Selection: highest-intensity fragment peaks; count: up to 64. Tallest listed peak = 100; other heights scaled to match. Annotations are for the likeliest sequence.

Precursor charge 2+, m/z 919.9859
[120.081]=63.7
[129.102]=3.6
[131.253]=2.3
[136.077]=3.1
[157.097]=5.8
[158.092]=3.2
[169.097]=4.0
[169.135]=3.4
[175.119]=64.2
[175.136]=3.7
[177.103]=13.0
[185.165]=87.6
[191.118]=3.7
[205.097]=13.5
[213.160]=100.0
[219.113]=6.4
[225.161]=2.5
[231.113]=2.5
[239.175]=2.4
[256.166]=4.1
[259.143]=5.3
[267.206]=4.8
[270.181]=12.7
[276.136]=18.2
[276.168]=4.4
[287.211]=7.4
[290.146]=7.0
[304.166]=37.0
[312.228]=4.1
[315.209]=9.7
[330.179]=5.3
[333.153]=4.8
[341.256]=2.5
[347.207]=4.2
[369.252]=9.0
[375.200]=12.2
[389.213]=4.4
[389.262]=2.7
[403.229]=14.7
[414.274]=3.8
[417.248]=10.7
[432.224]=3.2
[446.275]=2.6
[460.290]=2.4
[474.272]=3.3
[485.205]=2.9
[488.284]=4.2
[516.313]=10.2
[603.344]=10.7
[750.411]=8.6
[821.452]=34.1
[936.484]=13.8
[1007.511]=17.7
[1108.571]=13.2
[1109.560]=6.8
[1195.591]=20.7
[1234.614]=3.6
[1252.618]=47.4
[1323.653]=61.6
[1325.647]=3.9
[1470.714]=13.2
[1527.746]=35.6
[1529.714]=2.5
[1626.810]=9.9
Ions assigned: y1+ (175.119); y2+ (290.146); y3+ (403.229); y5+ (603.344); y6+ (750.411); y7+ (821.452); y8+ (936.484); y9+ (1007.511); y10+ (1108.571); y11+ (1195.591); y12+ (1252.618); y14+ (1470.714); y15+ (1527.746); y16+ (1626.810); b2+ (213.160); b3+ (312.228); b4+ (369.252); b5+ (516.313); b14+ (1323.653); y1-NH3+ (158.092); y12-H2O+ (1234.614); a2+ (185.165); a4+ (341.256); int. VG-CO (129.102); int. VG (157.097); int. GF-CO (177.103); int. FA-CO (191.118); int. GF (205.097); int. FA (219.113); int. LVG (270.181); int. GFA (276.136); int. VGF (304.166); int. GFAG (333.153); int. VGFA (375.200); int. LVGF (417.248); imm(F) (120.081)
Candidate peptides:
#1 VLVGFAGSTADAFSLLDR - 0.99
Modifications: none; Error: -0.1 ppm; Cleavages seen: 16 of 17; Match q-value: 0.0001; Protein: ATP-dependent protease subunit HslV (hslV, Q0KF70); Order taken from the database: V1-L2

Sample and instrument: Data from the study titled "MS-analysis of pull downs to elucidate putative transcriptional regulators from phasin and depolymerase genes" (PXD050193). Sample organism: Cupriavidus necator H16. Experimental condition: strain: Re2058/pCB113 (derived from H16); material: promoter pull-down eluate from crude protein extract; medium: mineral salts medium with canola oil and urea; treatment: promoter DNA pull-down. Proteins were subjected to digestion with trypsin. MS instrument: Q Exactive HF. Where isotope peaks gave a fragment's charge, it was converted to its singly charged m/z.